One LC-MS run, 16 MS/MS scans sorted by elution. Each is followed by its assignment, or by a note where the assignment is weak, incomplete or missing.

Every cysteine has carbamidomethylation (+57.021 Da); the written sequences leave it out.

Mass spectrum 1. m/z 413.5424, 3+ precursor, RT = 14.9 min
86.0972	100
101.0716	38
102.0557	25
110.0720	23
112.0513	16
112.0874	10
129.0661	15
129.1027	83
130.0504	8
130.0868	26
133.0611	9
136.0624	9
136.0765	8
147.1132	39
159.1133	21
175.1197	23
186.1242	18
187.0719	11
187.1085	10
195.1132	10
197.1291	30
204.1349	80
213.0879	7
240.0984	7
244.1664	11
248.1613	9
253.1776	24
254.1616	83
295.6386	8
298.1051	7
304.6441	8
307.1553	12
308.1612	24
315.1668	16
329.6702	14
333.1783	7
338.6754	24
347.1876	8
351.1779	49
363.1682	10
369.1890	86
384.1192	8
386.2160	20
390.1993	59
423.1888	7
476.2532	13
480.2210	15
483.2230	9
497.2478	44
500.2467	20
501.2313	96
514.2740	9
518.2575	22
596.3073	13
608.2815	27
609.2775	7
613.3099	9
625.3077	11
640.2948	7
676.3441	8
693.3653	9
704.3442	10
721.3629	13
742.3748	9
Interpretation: RPDQQ(-nh3)LQGEGK
Assignment confidence: low, 60%
Could also be: RPDQ(-nh3)QLQGEGK - very low, 10%; none of these - very low, 30%
Positional isomers that this scan does not fully resolve.
Assignments (top candidate): 86.0972 = imm(L/I); 101.0716 = imm(Q); 102.0557 = imm(E); 112.0874 = imm(R-NH3); 129.1027 = y1-H2O; 130.0868 = y1-NH3; 147.1132 = y1; 186.1242 = y2-H2O; 187.0719 = int. GE; 187.1085 = y2-NH3; 204.1349 = y2; 213.0879 = int. PD; 240.0984 = int. QQ(-nh3); 254.1616 = b2; 295.6386 = b5-H2O++; 304.6441 = b5++; 315.1668 = y3-H2O; 333.1783 = y3; 351.1779 = b3-H2O; 369.1890 = b3; 390.1993 = y4; 480.2210 = b4-NH3; 497.2478 = b4; 500.2467 = y5-H2O; 501.2313 = y5-NH3; 518.2575 = y5; 608.2815 = b5; 693.3653 = a6; 704.3442 = b6-NH3; 721.3629 = b6; 742.3748 = y7

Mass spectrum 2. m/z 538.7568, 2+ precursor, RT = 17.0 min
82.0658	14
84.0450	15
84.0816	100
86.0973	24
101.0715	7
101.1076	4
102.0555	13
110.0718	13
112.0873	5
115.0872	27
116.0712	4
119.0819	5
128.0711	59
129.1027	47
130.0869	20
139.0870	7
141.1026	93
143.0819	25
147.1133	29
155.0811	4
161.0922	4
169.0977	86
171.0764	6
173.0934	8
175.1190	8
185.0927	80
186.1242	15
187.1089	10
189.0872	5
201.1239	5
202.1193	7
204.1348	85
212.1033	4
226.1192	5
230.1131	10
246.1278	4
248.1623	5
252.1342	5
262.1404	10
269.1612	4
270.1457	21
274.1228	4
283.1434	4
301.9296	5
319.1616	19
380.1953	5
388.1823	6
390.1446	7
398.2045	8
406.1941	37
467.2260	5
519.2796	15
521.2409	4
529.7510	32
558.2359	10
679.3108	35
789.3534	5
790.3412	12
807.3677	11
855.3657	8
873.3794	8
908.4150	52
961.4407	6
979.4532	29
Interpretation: PATQCISDGK
Assignment confidence: high, 99%
Could also be: none
Modifications: only the fixed ones
Elemental formula: C43H73N13O17S
Matched intensity: 74%
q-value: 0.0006
Assignments: 84.0450 = imm(Q-NH3); 84.0816 = imm(K-NH3); 86.0973 = imm(L/I); 101.0715 = imm(Q); 101.1076 = imm(K); 129.1027 = y1-H2O; 130.0869 = y1-NH3; 141.1026 = a2; 147.1133 = y1; 155.0811 = int. AT-H2O; 169.0977 = b2; 173.0934 = int. AT; 186.1242 = y2-H2O; 187.1089 = y2-NH3; 201.1239 = int. IS; 202.1193 = int. TQ-CO; 204.1348 = y2; 212.1033 = int. TQ-H2O; 230.1131 = int. TQ; 246.1278 = int. CI-CO; 252.1342 = b3-H2O; 270.1457 = b3; 274.1228 = int. CI; 319.1616 = y3; 380.1953 = b4-H2O; 388.1823 = y4-H2O; 390.1446 = int. TQC; 398.2045 = b4; 406.1941 = y4; 519.2796 = y5; 529.7510 = prec-H2O++; 558.2359 = b5; 679.3108 = y6; 789.3534 = y7-H2O; 790.3412 = y7-NH3; 807.3677 = y7; 855.3657 = b8-H2O; 873.3794 = b8; 908.4150 = y8; 961.4407 = y9-H2O; 979.4532 = y9

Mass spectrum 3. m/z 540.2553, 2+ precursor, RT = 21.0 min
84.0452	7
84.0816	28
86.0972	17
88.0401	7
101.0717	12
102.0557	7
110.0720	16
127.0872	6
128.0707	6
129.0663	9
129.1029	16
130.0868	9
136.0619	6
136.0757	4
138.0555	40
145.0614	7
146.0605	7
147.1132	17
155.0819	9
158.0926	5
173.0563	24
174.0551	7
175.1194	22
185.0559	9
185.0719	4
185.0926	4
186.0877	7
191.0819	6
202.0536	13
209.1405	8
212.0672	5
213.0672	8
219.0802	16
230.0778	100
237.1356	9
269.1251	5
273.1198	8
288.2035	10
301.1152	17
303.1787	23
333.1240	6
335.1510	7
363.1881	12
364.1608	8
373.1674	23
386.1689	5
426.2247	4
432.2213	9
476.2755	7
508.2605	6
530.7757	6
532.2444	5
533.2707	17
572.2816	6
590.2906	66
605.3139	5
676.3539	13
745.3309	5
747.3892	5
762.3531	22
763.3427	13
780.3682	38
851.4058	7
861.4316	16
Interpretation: AM(ox)NAAEITDK
Assignment confidence: fairly high, 90%
Could also be: none
Modifications: oxidation on M2
Elemental formula: C43H74N12O18S
Matched intensity: 24%
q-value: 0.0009
Cleavage: one end was not made by the enzyme
Assignments: 84.0452 = imm(E-H2O); 84.0816 = imm(K-NH3); 86.0972 = imm(L/I); 88.0401 = imm(D); 102.0557 = imm(E); 129.1029 = y1-H2O; 130.0868 = y1-NH3; 147.1132 = y1; 155.0819 = b2-CH4SO; 219.0802 = b2; 269.1251 = b3-CH4SO; 333.1240 = b3; 363.1881 = y3; 476.2755 = y4; 508.2605 = prec-CH4SO++; 605.3139 = y5; 676.3539 = y6; 747.3892 = y7; 861.4316 = y8

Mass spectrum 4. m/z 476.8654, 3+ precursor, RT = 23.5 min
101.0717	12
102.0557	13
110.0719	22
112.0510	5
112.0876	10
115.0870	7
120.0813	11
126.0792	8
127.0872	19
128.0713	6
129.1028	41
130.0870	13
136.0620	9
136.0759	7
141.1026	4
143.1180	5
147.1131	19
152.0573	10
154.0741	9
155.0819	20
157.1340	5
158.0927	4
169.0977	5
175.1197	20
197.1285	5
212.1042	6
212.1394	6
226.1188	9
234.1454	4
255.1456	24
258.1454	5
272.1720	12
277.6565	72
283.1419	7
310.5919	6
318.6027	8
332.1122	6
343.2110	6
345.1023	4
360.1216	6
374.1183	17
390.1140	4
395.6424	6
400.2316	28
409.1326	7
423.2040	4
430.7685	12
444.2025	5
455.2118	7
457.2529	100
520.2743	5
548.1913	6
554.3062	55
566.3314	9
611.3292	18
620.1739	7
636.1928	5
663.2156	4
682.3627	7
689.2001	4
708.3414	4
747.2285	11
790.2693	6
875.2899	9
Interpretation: GPAPQDQAGPGGAPR and an iron(III) ion in place of three protons (+52.911 Da), position not fixed by the fragments
Assignment confidence: fairly high, 90%
Could also be: none
Assignments: 101.0717 = imm(Q); 112.0876 = imm(R-NH3); 127.0872 = a2; 141.1026 = int. PA-CO; 155.0819 = b2; 158.0927 = y1-NH3; 169.0977 = int. PA; 175.1197 = y1; 212.1042 = int. GPG; 226.1188 = b3; 255.1456 = y2-NH3; 272.1720 = y2; 277.6565 = y6++; 283.1419 = int. AGPG; 343.2110 = y3; 400.2316 = y4; 457.2529 = y5; 554.3062 = y6; 611.3292 = y7; 682.3627 = y8; 747.2285 = b7; 875.2899 = b9

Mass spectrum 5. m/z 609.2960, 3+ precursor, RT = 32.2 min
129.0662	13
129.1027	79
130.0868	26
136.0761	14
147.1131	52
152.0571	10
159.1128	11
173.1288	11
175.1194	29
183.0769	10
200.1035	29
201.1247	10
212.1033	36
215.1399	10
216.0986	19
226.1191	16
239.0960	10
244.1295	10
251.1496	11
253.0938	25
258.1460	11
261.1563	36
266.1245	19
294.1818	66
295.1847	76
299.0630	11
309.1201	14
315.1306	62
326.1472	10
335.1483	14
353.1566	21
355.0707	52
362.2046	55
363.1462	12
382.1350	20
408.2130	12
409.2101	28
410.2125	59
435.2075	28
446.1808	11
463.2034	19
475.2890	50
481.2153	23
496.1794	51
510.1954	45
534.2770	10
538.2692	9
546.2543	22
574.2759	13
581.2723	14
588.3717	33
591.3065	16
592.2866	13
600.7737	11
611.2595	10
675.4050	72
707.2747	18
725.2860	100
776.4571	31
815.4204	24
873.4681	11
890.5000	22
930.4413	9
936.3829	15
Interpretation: SQHQEDPNNTSLLTNK
Assignment confidence: high, 99%
Could also be: none
Modifications: none
Elemental formula: C74H120N24O30
Matched intensity: 46%
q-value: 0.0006
Assignments: 129.1027 = y1-H2O; 130.0868 = y1-NH3; 147.1131 = y1; 216.0986 = b2; 244.1295 = y2-NH3; 261.1563 = y2; 326.1472 = int. PNN; 335.1483 = b3-H2O; 353.1566 = b3; 362.2046 = y3; 363.1462 = b6++; 463.2034 = b4-H2O; 475.2890 = y4; 481.2153 = b4; 510.1954 = int. HQED; 588.3717 = y5; 675.4050 = y6; 707.2747 = b6-H2O; 725.2860 = b6; 776.4571 = y7; 873.4681 = y8-NH3; 890.5000 = y8; 936.3829 = b8

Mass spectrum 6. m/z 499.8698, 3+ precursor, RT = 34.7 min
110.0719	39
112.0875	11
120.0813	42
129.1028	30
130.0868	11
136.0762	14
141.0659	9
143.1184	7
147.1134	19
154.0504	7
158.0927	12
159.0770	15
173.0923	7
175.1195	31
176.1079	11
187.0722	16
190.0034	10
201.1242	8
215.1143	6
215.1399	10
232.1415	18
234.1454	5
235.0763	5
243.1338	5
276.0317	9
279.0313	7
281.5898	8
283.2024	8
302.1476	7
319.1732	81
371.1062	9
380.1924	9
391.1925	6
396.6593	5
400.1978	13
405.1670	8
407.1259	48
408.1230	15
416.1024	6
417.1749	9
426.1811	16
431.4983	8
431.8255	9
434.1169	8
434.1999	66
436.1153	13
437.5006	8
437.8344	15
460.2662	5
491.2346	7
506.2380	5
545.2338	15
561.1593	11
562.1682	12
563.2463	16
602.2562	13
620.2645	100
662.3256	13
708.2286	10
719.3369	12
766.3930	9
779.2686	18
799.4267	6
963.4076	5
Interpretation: no peptide assigned

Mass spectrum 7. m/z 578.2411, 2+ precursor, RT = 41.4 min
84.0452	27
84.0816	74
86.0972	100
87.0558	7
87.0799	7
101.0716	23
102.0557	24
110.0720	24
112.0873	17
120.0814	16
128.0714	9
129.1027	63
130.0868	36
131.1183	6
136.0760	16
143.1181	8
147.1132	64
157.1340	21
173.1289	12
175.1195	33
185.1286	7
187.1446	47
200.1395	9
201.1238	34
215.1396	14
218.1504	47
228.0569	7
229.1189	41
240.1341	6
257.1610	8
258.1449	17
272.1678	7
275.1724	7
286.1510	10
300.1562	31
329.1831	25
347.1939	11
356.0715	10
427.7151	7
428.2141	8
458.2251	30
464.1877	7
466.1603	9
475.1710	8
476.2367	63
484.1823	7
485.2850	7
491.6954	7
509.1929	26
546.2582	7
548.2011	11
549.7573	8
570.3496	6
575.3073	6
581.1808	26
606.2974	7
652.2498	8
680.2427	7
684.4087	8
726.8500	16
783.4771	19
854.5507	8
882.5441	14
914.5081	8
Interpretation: VEAIDVEEAK and an iron(III) ion in place of three protons (+52.911 Da), position not fixed by the fragments
Assignment confidence: fairly high, 90%
Could also be: none
Assignments: 84.0452 = imm(E-H2O); 84.0816 = imm(K-NH3); 86.0972 = imm(L/I); 102.0557 = imm(E); 129.1027 = y1-H2O; 130.0868 = y1-NH3; 147.1132 = y1; 157.1340 = int. AI-CO; 185.1286 = int. AI; 200.1395 = y2-H2O; 201.1238 = a2; 218.1504 = y2; 229.1189 = b2; 300.1562 = b3; 329.1831 = y3-H2O; 347.1939 = y3; 458.2251 = y4-H2O; 464.1877 = y8++; 476.2367 = y4; 575.3073 = y5; 581.1808 = b5; 652.2498 = a6; 680.2427 = b6

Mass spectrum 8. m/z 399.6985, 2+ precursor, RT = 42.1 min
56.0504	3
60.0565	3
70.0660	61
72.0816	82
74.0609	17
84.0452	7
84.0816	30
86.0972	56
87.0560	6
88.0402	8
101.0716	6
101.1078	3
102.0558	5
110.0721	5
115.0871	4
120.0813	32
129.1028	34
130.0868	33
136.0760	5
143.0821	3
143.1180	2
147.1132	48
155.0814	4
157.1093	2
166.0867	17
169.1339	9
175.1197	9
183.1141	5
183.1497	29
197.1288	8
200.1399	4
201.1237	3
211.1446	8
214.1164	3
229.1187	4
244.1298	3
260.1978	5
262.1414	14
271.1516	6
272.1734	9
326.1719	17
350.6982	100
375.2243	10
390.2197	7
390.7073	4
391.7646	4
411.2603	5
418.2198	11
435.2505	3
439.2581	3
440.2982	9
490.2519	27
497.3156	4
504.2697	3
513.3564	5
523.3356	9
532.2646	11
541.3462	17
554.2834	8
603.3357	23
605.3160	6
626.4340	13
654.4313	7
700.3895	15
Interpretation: RGGFNTF
Assignment confidence: low, 40%
Could also be: none of these - low, 60%
Assignments: 74.0609 = imm(T); 87.0560 = imm(N); 120.0813 = imm(F); 166.0867 = y1; 271.1516 = b3; 418.2198 = b4; 504.2697 = a5; 532.2646 = b5

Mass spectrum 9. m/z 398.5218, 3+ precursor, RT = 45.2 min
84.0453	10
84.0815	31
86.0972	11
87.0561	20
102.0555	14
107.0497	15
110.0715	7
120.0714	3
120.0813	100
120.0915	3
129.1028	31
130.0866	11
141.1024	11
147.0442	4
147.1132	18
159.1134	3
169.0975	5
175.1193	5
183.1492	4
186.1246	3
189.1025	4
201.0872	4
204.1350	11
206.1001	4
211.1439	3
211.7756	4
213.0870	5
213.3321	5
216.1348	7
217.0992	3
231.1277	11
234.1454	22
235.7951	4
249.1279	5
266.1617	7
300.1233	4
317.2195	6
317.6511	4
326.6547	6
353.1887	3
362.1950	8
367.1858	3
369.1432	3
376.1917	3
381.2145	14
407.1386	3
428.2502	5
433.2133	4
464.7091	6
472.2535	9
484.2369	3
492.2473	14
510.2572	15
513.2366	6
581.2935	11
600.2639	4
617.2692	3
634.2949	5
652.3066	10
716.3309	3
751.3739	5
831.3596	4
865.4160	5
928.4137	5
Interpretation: PAPPDWSHMR
Assignment confidence: medium, 75%
Could also be: none of these - very low, 25%
Assignments: 110.0715 = imm(H); 141.1024 = a2; 169.0975 = b2; 175.1193 = y1; 464.7091 = y7++; 513.2366 = y8++; 716.3309 = y5; 831.3596 = y6; 928.4137 = y7

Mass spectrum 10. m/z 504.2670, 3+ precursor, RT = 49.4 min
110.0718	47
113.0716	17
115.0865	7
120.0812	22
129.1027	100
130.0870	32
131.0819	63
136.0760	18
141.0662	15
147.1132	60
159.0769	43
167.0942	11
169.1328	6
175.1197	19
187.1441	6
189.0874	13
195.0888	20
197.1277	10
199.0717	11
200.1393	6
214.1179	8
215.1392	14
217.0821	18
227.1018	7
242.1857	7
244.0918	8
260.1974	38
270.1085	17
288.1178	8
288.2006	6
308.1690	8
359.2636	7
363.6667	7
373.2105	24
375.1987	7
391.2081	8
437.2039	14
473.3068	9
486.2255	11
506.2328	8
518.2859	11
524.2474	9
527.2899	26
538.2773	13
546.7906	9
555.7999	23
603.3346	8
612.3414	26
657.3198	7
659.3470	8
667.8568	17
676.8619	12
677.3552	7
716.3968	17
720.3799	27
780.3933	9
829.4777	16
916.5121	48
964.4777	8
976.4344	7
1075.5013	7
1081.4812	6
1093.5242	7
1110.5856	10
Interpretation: ASELGHSLNENVLK
Assignment confidence: high, 99%
Could also be: none
Modifications: none
Elemental formula: C64H107N19O23
Matched intensity: 71%
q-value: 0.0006
Assignments: 110.0718 = imm(H); 129.1027 = y1-H2O; 130.0870 = y1-NH3; 131.0819 = a2; 141.0662 = b2-H2O; 147.1132 = y1; 159.0769 = b2; 167.0942 = int. GH-CO; 189.0874 = int. SE-CO; 195.0888 = int. GH; 199.0717 = int. SE-H2O; 214.1179 = int. NV; 217.0821 = int. SE; 242.1857 = y2-H2O; 244.0918 = int. NE; 260.1974 = y2; 270.1085 = b3-H2O; 288.1178 = b3; 359.2636 = y3; 473.3068 = y4; 518.2859 = y9-H2O++; 527.2899 = y9++; 546.7906 = y10-H2O++; 555.7999 = y10++; 603.3346 = y11-H2O++; 612.3414 = y11++; 667.8568 = y12-H2O++; 676.8619 = y12++; 716.3968 = y6; 720.3799 = y13++; 829.4777 = y7; 916.5121 = y8; 1110.5856 = y10

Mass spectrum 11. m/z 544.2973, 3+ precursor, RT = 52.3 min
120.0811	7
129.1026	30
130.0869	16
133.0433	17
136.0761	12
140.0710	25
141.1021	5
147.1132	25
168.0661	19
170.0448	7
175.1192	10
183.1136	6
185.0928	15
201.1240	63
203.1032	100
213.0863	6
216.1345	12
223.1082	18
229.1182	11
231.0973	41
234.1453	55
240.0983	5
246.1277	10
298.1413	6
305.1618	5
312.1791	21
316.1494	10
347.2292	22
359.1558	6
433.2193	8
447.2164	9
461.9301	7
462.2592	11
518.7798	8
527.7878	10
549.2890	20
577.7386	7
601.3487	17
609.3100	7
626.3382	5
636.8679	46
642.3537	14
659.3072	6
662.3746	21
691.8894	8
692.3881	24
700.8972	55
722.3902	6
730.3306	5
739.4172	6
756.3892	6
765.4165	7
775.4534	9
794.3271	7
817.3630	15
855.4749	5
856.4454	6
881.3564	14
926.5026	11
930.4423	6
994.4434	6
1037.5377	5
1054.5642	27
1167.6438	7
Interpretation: TEQAGR(me2)NALLSDISK
Assignment confidence: fairly high, 85%
Could also be: none of these - very low, 15%
Modifications: dimethylation on R6
Elemental formula: C68H119N21O25
Matched intensity: 62%
Assignments: 129.1026 = y1-H2O; 130.0869 = y1-NH3; 147.1132 = y1; 183.1136 = int. LS-H2O; 201.1240 = int. LS; 203.1032 = a2; 213.0863 = b2-H2O; 216.1345 = y2-H2O; 229.1182 = int. DI; 231.0973 = b2; 234.1453 = y2; 298.1413 = int. LSD-H2O; 316.1494 = int. LSD; 347.2292 = y3; 359.1558 = b3; 462.2592 = y4; 549.2890 = y5; 601.3487 = y11++; 636.8679 = y12++; 662.3746 = y6; 691.8894 = y13-H2O++; 692.3881 = y13-NH3++; 700.8972 = y13++; 765.4165 = y14++; 775.4534 = y7

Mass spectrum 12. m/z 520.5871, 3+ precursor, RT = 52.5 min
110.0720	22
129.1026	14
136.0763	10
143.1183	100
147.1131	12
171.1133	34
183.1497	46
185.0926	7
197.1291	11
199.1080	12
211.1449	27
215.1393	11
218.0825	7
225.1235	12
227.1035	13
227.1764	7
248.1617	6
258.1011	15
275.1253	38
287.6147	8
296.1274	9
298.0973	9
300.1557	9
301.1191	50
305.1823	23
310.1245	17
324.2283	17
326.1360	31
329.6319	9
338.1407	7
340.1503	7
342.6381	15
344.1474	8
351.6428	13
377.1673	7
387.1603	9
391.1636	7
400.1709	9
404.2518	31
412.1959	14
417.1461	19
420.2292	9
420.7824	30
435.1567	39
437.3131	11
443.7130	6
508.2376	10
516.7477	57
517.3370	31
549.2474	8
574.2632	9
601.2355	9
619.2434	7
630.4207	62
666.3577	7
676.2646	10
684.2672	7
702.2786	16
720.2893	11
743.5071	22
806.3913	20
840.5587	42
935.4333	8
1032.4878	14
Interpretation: GLELDPEGSLHHQQ
Assignment confidence: high, 99%
Could also be: none
Modifications: none
Elemental formula: C66H102N20O24
Matched intensity: 25%
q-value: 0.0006
Cleavage: one end was not made by the enzyme
Assignments: 110.0720 = imm(H); 143.1183 = a2; 171.1133 = b2; 300.1557 = b3; 412.1959 = y3; 508.2376 = y9-NH3++; 516.7477 = y9++; 574.2632 = y10++; 806.3913 = y7; 935.4333 = y8; 1032.4878 = y9

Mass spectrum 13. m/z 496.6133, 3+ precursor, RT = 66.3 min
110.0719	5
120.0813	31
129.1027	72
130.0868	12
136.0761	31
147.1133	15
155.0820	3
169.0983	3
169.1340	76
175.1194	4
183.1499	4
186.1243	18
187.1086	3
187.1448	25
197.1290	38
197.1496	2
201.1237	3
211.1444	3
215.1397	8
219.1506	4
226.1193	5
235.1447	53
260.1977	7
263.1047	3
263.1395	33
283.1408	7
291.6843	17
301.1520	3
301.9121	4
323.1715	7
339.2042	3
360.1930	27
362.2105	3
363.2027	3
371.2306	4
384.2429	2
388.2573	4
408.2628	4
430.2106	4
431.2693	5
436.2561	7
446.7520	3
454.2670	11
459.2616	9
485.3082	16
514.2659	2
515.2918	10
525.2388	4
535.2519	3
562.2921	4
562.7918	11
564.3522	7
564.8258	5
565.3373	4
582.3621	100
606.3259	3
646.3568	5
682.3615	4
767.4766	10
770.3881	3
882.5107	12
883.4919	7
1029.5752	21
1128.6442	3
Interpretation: PVYVFDGKPPQLK
Assignment confidence: high, 99%
Could also be: none
Modifications: none
Elemental formula: C72H110N16O18
Matched intensity: 83%
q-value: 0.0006
Assignments: 120.0813 = imm(F); 129.1027 = y1-H2O; 130.0868 = y1-NH3; 136.0761 = imm(Y); 147.1133 = y1; 169.1340 = a2; 186.1243 = int. GK; 197.1290 = b2; 226.1193 = int. PQ; 235.1447 = int. VY-CO; 260.1977 = y2; 263.1047 = int. FD; 263.1395 = int. VY; 291.6843 = y5++; 301.1520 = int. DGK; 323.1715 = int. PPQ; 339.2042 = int. PQL; 360.1930 = b3; 362.2105 = int. VYV; 371.2306 = y3-NH3; 384.2429 = y7++; 388.2573 = y3; 431.2693 = a4; 436.2561 = int. PPQL; 459.2616 = b4; 485.3082 = y4; 515.2918 = y9++; 525.2388 = int. YVFD; 564.8258 = y10++; 565.3373 = y5-NH3; 582.3621 = y5; 606.3259 = b5; 646.3568 = y11++; 767.4766 = y7; 882.5107 = y8; 1029.5752 = y9; 1128.6442 = y10

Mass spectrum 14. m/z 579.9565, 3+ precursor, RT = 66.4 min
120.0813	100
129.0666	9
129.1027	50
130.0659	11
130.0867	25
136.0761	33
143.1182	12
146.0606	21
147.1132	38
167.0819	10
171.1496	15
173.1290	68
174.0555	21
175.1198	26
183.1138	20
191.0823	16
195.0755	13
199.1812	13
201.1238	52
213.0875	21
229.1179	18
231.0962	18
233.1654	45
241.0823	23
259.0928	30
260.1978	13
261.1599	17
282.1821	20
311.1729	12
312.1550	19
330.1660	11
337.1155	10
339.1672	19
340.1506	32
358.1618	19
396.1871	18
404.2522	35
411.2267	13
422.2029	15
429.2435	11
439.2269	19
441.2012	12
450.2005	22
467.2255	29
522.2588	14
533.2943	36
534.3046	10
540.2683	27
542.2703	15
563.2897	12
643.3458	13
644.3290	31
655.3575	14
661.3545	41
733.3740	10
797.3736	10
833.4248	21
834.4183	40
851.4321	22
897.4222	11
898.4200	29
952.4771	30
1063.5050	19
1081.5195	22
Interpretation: EEVVTVETW(kyn)QEGSLK
Assignment confidence: fairly high, 90%
Could also be: none
Modifications: oxidation to kynurenine on W9
Elemental formula: C75H120N18O29
Matched intensity: 37%
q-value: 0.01
Assignments: 129.1027 = y1-H2O; 130.0867 = y1-NH3; 147.1132 = y1; 231.0962 = a2; 241.0823 = b2-H2O; 259.0928 = b2; 260.1978 = y2; 330.1660 = a3; 340.1506 = b3-H2O; 358.1618 = b3; 404.2522 = y4; 533.2943 = y5; 540.2683 = b5-H2O; 643.3458 = y6-H2O; 644.3290 = y6-NH3; 661.3545 = y6; 833.4248 = y7-H2O; 851.4321 = y7; 952.4771 = y8; 1063.5050 = y9-H2O; 1081.5195 = y9

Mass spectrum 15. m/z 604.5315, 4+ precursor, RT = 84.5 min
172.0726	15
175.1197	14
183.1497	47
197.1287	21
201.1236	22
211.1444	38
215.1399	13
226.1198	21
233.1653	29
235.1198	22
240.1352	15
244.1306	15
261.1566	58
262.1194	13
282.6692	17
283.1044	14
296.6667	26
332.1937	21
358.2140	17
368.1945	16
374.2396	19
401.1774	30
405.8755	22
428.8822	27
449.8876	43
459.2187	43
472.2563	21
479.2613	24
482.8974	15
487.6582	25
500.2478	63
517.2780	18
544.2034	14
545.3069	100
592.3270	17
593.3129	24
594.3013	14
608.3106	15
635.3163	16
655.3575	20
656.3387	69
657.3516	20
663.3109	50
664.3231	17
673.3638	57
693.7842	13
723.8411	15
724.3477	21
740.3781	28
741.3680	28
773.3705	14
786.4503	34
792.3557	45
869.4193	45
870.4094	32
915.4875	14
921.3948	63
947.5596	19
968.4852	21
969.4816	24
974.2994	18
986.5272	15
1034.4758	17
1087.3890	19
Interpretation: ERDVYEELLTQAEIQGNINK plus an iron(III) ion in place of three protons (+52.911 Da), site not determined
Assignment confidence: fairly high, 90%
Could also be: none
Assignments: 244.1306 = y2-NH3; 261.1566 = y2; 374.2396 = y3; 401.1774 = b3; 487.6582 = b7++; 500.2478 = b4; 544.2034 = b8++; 545.3069 = y5; 608.3106 = y11++; 635.3163 = a5; 656.3387 = y6-NH3; 663.3109 = b5; 673.3638 = y6; 786.4503 = y7; 792.3557 = b6; 915.4875 = y8; 974.2994 = b7; 986.5272 = y9; 1087.3890 = b8

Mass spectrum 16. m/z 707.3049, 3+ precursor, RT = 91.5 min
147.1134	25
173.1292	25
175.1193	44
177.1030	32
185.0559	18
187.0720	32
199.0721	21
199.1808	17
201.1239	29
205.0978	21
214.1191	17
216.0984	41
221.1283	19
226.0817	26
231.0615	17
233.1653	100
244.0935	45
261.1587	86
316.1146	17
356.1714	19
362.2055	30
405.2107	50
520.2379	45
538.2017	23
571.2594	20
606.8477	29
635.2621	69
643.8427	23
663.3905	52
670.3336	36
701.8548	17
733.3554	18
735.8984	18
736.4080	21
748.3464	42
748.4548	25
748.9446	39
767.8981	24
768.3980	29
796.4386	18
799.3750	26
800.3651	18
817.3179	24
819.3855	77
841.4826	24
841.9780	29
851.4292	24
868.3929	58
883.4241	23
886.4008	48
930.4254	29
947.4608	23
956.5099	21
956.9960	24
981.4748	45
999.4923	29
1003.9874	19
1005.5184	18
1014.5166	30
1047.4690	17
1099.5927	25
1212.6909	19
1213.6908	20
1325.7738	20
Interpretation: IFYPEIEEVQALDDTER with an iron(III) ion in place of three protons (+52.911 Da); the site is not settled
Assignment confidence: fairly high, 90%
Could also be: none
Assignments: 175.1193 = y1; 233.1653 = a2; 261.1587 = b2; 405.2107 = y3; 520.2379 = y4; 635.2621 = y5; 748.3464 = y6; 819.3855 = y7; 930.4254 = y8-NH3

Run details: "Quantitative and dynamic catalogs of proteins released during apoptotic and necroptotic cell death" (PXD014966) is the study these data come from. Organism(s): Homo sapiens. Urea denaturation and sonication, DTT reduction, iodoacetamide alkylation, LysC/trypsin overnight digestion, C18 StageTip cleanup; label-free LC-MS/MS on Orbitrap instruments. Recorded for this sample: time: 7 h; method: label-free. Digestion enzyme: trypsin. The method of fragmentation was HCD.